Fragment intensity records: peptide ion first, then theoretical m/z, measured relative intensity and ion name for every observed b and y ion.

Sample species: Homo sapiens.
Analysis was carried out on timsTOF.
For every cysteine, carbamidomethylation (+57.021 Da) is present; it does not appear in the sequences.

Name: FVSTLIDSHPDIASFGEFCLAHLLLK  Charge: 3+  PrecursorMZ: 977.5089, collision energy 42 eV
247.144 41 b2
334.176 100 b3
486.365 58 y4
548.308 45 b5
606.798 39 b11++
623.424 57 y5
661.392 77 b6
663.340 51 b12++
694.461 43 y6
767.908 95 y13++
776.419 87 b7
844.420 69 b16++
859.969 51 y15++
917.482 30 y16++
966.008 39 y17++
967.576 51 y8
1000.510 54 b9
1034.538 82 y18++
1078.054 72 y19++
1114.644 32 y9
1135.567 45 y20++
1154.551 29 b21++
1192.109 53 y21++
1279.623 60 b23++
1299.175 26 y23++
1300.708 70 y11
1325.674 38 b12
1336.165 32 b24++
1342.691 34 y24++
1392.707 24 b25++
1534.809 40 y13
1687.833 79 b16

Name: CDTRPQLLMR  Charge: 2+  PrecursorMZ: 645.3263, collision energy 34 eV
306.159 67 y2
377.113 58 b3
419.243 37 y3
532.328 85 y4
533.214 99 b4
630.266 51 b5
757.439 58 y6
758.325 100 b6
871.409 48 b7
984.493 77 b8
1014.588 31 y8
1115.534 40 b9

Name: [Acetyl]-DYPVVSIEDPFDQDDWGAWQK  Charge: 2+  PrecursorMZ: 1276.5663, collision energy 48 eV
275.171 29 y2
321.108 30 b2
418.161 23 b3
461.251 59 y3
517.229 54 b4
589.309 42 y5
616.298 100 b5
703.330 24 b6
775.389 32 y6
816.414 11 b7
890.416 20 y7
945.456 36 b8
1005.442 35 y8
1060.483 48 b9
1133.501 25 y9
1248.528 26 y10
1304.604 15 b11
1492.649 17 y12
1607.676 19 y13

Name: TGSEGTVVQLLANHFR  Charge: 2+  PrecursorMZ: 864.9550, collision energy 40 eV
573.289 78 y4
644.326 45 y5
757.410 100 y6
859.416 84 b9
870.494 36 y7
972.500 28 b10
1085.584 64 b11

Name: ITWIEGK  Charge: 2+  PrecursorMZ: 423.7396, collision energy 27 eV
204.134 87 y2
333.177 77 y3
401.218 45 b3
446.261 65 y4
514.302 64 b4
632.340 67 y5
700.366 36 b6
733.388 100 y6

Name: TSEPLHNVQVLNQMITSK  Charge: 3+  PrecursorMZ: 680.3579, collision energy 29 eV
335.193 59 y3
411.213 73 y7++
439.722 71 b8++
448.277 29 y4
503.751 97 b9++
517.289 30 y9++
528.266 55 b5
553.285 70 b10++
579.317 58 y5
581.318 89 y10++
609.828 49 b11++
665.325 17 b6
707.376 48 y6
730.878 44 b13++
756.404 49 y13++
779.368 37 b7
821.419 100 y7
852.941 15 b15++
861.472 45 y15++
878.437 28 b8
903.464 28 b16++
925.993 32 y16++
934.503 35 y8
969.509 72 y17++
1006.495 15 b9
1033.571 38 y9
1105.564 54 b10
1218.648 31 b11

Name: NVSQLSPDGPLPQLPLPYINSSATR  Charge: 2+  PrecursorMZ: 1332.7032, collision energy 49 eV
429.209 38 b4
635.311 34 y6
748.395 44 y7
1008.511 51 y9
1121.595 22 y10
1218.648 27 y11
1331.732 58 y12
1333.675 100 b13
1446.759 18 b14

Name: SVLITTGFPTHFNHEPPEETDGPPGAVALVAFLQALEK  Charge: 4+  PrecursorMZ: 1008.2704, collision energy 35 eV
276.155 58 y2
389.239 67 y3
424.747 95 y7++
460.266 82 y8++
460.277 81 y4
509.800 40 y9++
514.324 46 b5
566.342 73 y10++
588.335 73 y5
615.371 36 b6
651.395 59 y12++
701.419 49 y6
841.420 63 b15++
848.488 70 y7
919.525 55 y8
1002.994 54 b18++
1013.546 100 y20++
1018.593 53 y9
1175.553 53 b21++
1365.146 23 b26++
1414.680 66 b27++
1450.198 62 b28++
1506.740 40 b29++
1507.256 46 y28++
1556.275 45 b30++
1591.793 40 b31++
1665.328 50 b32++

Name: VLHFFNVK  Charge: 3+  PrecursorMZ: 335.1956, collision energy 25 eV
246.181 38 y2
360.224 100 y3
396.214 56 y6++
507.293 66 y4
654.361 33 y5
758.398 47 b6

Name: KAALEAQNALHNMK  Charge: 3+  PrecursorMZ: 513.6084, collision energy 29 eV
257.155 39 b5++
265.131 36 y4++
271.176 18 b3
278.153 10 y2
321.673 39 y5++
357.192 29 y6++
384.261 22 b4
392.196 28 y3
413.725 29 b8++
414.213 14 y7++
449.243 34 b9++
505.785 34 b10++
513.303 36 b5
513.761 30 y9++
529.255 100 y4
584.340 17 b6
631.336 24 b12++
642.339 38 y5
670.343 14 y12++
705.862 8 y13++
712.399 35 b7
713.376 27 y6
826.442 22 b8
827.419 17 y7
897.479 17 b9
955.478 16 y8
1010.563 18 b10
1026.515 9 y9
1155.557 10 y10

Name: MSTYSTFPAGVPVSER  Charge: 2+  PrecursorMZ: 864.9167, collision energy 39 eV
320.127 53 b3
391.194 46 y3
483.191 46 b4
570.223 34 b5
587.315 98 y5
671.271 37 b6
686.383 100 y6
743.405 26 y7
814.442 46 y8
818.339 43 b7
911.495 87 y9
986.429 41 b9
1058.563 27 y10
1142.519 38 b11
1159.611 27 y11
1246.643 29 y12
1338.640 31 b13
1409.706 18 y13